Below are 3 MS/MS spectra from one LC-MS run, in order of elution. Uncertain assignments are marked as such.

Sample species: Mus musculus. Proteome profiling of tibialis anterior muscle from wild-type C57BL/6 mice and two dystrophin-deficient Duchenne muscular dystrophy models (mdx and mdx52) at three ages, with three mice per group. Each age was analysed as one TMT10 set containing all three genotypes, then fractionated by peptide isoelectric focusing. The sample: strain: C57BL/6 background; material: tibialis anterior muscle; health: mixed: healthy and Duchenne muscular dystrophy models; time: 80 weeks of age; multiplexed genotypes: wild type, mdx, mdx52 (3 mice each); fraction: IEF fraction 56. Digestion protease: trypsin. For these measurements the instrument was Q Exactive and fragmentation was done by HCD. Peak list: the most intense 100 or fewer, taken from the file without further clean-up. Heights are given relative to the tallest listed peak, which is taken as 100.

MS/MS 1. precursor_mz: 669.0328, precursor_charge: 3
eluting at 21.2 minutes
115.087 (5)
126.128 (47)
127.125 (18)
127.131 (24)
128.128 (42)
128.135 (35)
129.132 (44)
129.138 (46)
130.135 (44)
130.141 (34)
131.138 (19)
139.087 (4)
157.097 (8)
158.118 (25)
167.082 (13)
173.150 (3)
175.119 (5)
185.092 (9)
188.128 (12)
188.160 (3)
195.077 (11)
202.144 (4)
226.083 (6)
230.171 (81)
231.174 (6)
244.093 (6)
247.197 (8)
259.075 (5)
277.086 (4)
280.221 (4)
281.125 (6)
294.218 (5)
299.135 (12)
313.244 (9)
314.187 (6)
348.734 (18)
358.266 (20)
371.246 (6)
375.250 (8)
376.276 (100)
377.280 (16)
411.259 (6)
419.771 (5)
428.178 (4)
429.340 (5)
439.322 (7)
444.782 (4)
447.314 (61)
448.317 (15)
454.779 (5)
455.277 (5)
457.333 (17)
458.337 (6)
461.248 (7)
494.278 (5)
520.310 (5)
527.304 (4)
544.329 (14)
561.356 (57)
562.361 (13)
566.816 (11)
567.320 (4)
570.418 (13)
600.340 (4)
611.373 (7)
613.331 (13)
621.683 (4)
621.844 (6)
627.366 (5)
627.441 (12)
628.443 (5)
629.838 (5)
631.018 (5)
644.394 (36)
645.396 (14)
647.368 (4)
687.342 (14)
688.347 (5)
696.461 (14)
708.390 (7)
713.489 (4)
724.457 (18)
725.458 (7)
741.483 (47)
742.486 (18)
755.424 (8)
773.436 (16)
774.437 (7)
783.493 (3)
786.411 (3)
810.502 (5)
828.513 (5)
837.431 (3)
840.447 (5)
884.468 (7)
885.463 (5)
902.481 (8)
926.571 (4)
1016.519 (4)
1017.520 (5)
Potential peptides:
1. K(+229.16)VLGNPSNEEM(+15.99)NAK(+229.16) [80%]
2. (+229.16)-KVLGNPSNEEM(+15.99)NAK(+229.16) [20%]
Source protein: Myosin light chain 1/3, skeletal muscle isoform (Myl1, P05977)
Neutral mass: 2004.077 Da
Fragment ions for the leading candidate: y1 376.276, y2 447.314, y3 561.356, y4 708.390, y5 837.431, b2 457.333, b3 570.418, b4 627.441, b5 741.483, b5++ 371.246, b6++ 419.771, b8++ 520.310, y1-H2O 358.266, y3-NH3 544.329, y4-CH4SO 644.394, y5-CH4SO 773.436, y6-CH4SO 902.481, y7-CH4SO 1016.519, b2-H2O 439.322, b5-NH3 724.457, b6-NH3++ 411.259, b7-NH3++ 454.779, a2 429.340, a5 713.489, internal-PS-CO 157.097, internal-PS-H2O 167.082, internal-PS 185.092, internal-NE-H2O 226.083, internal-NE 244.093, internal-EM(+15.99)-H2O 259.075, internal-EM(+15.99) 277.086, internal-NPS-H2O 281.125, internal-NPS 299.135, internal-PSNE 428.178, tag ion 230.171, reporter ion 126.128, reporter ion 127.125, reporter ion 127.131, reporter ion 128.128, reporter ion 128.135, reporter ion 129.132, reporter ion 129.138, reporter ion 130.135, reporter ion 130.141, reporter ion 131.138, tag ion isotope 231.174, y1 isotope 377.280, y2 isotope 448.317, b7-NH3++ isotope 455.277, b2 isotope 458.337, y3 isotope 562.361, b4 isotope 628.443, y4-CH4SO isotope 645.396, b5-NH3 isotope 725.458, b5 isotope 742.486, y5-CH4SO isotope 774.437, y7-CH4SO isotope 1017.520

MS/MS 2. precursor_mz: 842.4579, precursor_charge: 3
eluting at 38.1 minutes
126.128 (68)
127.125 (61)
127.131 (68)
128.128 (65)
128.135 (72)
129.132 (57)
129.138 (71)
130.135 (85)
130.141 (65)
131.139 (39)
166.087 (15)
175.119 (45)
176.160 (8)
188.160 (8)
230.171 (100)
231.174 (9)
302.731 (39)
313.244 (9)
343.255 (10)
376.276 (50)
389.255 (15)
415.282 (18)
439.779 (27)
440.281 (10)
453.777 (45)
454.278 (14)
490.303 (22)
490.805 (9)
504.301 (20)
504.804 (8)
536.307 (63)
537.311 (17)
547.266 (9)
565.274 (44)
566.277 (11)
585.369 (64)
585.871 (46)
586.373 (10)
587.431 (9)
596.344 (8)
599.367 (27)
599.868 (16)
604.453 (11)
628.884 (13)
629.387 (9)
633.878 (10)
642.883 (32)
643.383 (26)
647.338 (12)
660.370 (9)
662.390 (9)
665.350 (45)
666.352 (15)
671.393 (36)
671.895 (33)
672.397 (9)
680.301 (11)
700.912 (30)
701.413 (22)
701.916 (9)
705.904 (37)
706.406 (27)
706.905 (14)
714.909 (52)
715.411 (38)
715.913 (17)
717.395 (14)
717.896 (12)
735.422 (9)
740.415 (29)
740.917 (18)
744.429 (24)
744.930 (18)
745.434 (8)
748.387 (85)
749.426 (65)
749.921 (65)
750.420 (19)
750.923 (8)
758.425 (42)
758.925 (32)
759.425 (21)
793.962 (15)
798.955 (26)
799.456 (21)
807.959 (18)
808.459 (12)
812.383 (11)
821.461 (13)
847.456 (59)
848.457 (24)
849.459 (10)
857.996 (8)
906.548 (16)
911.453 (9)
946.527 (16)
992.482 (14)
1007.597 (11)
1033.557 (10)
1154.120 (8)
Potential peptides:
1. (+229.16)-LK(+229.16)ETN(-17.03)GLSGSSVVM(+15.99)EC(+57.02)K(+229.16) [70%]
Neutral mass: 2524.352 Da
Fragment ions: y1 376.276, y2 536.307, y3 665.350, y4 812.383, y5 911.453, y14+++ 566.277, b1 343.255, b3++ 415.282, b7++ 599.367, b8++ 642.883, b9++ 671.393, b10++ 714.909, b11++ 758.425, b12++ 807.959, y3-H2O 647.338, y4-CH4SO 748.387, y5-CH4SO 847.456, y6-CH4SO 946.527, y7-CH4SO 1033.557, b8-H2O++ 633.878, b9-H2O++ 662.390, b10-H2O++ 705.904, b11-H2O++ 749.426, b12-H2O++ 798.955, tag ion 230.171, reporter ion 126.128, reporter ion 127.125, reporter ion 127.131, reporter ion 128.128, reporter ion 128.135, reporter ion 129.132, reporter ion 129.138, reporter ion 130.135, reporter ion 130.141, reporter ion 131.139, tag ion isotope 231.174, y2 isotope 537.311, b7++ isotope 599.868, b8++ isotope 643.383, y3 isotope 666.352, b9++ isotope 671.895, b9++ 2nd isotope 672.397, b10-H2O++ isotope 706.406, b10-H2O++ 2nd isotope 706.905, b10++ isotope 715.411, b10++ 2nd isotope 715.913, b11-H2O++ isotope 749.921, b11-H2O++ 2nd isotope 750.420, b11-H2O++ 3rd isotope 750.923, b11++ isotope 758.925, b11++ 2nd isotope 759.425, b12-H2O++ isotope 799.456, b12++ isotope 808.459, y5-CH4SO isotope 848.457, y5-CH4SO 2nd isotope 849.459

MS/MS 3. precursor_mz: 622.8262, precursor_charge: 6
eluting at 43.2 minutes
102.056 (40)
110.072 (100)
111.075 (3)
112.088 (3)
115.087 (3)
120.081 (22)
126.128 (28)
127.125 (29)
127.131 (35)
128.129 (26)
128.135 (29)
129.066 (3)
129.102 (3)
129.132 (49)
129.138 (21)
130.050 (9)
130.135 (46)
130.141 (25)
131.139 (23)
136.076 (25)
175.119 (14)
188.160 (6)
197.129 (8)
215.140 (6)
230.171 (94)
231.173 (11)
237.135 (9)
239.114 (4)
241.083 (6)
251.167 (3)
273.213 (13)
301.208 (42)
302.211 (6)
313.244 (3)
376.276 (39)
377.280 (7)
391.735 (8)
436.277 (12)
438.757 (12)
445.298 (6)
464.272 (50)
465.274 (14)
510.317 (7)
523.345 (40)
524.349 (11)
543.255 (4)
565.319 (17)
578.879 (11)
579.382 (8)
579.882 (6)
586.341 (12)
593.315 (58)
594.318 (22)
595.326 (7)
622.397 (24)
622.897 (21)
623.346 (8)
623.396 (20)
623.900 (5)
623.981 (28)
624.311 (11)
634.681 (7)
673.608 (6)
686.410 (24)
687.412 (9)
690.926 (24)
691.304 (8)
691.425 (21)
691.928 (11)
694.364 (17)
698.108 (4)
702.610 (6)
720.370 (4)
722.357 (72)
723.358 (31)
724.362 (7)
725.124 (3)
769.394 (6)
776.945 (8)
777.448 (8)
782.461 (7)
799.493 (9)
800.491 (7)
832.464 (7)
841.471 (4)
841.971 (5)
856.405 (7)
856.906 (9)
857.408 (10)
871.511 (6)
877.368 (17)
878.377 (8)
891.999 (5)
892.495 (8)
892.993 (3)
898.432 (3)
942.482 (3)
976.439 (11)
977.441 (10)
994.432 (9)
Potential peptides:
1. (+229.16)-AYEEIADEERFEVHTEGDHSK(+229.16)LYFK(+229.16) isolated at M+2 [99%]
Intensity explained: 80%
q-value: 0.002
Source protein: Myomesin 2 (Myom2, Q14BI5)
Neutral mass: 3730.914 Da (M+2 peak)
Order not fixed by the main ion series: I5-E12, V13-H14, G17-D18, H19-S20
Fragment ions: y1 376.276, y2 523.345, y3 686.410, y4 799.493, y5++ 578.879, y7++ 690.926, y9++ 776.945, y10++ 841.471, y11++ 891.999, b1 301.208, b2 464.272, b3 593.315, b4 722.357, b12++ 856.405, y4-NH3 782.461, y4-NH3++ 391.735, y10-H2O++ 832.464, a1 273.213, a2 436.277, a3 565.319, a4 694.364, internal-VH 237.135, internal-HT 239.114, internal-SK(+229.16) 445.298, immonium E 102.056, immonium H 110.072, immonium R-NH3 112.088, immonium F 120.081, immonium Y 136.076, tag ion 230.171, reporter ion 126.128, reporter ion 127.125, reporter ion 127.131, reporter ion 128.129, reporter ion 128.135, reporter ion 129.132, reporter ion 129.138, reporter ion 130.135, reporter ion 130.141, reporter ion 131.139, immonium H isotope 111.075, tag ion isotope 231.173, b1 isotope 302.211, y1 isotope 377.280, b2 isotope 465.274, y2 isotope 524.349, y5++ isotope 579.382, y5++ 2nd isotope 579.882, b3 isotope 594.318, b3 2nd isotope 595.326, y3 isotope 687.412, y7++ isotope 691.425, y7++ 2nd isotope 691.928, b4 isotope 723.358, b4 2nd isotope 724.362, y9++ isotope 777.448, y4 isotope 800.491, y10++ isotope 841.971, b12++ isotope 856.906, b12++ 2nd isotope 857.408, y11++ isotope 892.495, y11++ 2nd isotope 892.993